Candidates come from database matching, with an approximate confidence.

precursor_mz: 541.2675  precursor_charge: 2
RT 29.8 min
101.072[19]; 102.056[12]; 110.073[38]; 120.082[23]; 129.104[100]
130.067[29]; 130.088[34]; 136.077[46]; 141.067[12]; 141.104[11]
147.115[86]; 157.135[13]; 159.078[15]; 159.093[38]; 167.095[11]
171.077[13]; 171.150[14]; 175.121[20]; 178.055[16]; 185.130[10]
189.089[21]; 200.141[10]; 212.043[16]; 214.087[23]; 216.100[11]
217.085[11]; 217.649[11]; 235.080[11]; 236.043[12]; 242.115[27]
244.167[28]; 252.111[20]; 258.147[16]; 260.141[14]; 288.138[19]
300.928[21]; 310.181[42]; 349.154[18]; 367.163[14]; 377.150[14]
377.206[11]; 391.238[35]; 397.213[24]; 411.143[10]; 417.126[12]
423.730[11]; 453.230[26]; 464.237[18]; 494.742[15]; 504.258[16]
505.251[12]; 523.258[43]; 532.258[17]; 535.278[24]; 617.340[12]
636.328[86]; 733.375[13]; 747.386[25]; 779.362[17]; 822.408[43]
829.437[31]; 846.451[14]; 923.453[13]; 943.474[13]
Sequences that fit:
#1 GTTWTASTEK (confidence 99%)
Protein match: dextransucrase (KIJ07_01180, A0ABS7V231)
Location: 330-339
Neutral mass: 1080.520 Da
Order not fixed by the main ion series: G1-T2, T8-E9
What each peak is:
* 129.104 = y1-H2O
* 147.115 = y1
* 636.328 = y6
* 822.408 = y7
* 159.093 = imm W
* 130.088 = y1-NH3
* 242.115 = b3-H2O
* 453.230 = y8-H2O²⁺
* 535.278 = y5
* 464.237 = y4
* 532.258 = p-H2O²⁺
* 258.147 = y2-H2O
* 159.078 = b2
* 923.453 = y8
* 141.067 = b2-H2O
* 102.056 = imm E
* 377.206 = y3

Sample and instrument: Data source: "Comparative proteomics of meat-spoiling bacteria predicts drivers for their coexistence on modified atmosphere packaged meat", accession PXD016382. Experimental condition: material: bacterial cells; medium: meat simulation medium; time: exponential growth phase. Cleavage enzyme: trypsin. Acquisition details: instrument Q Exactive HF-X, fragmentation HCD.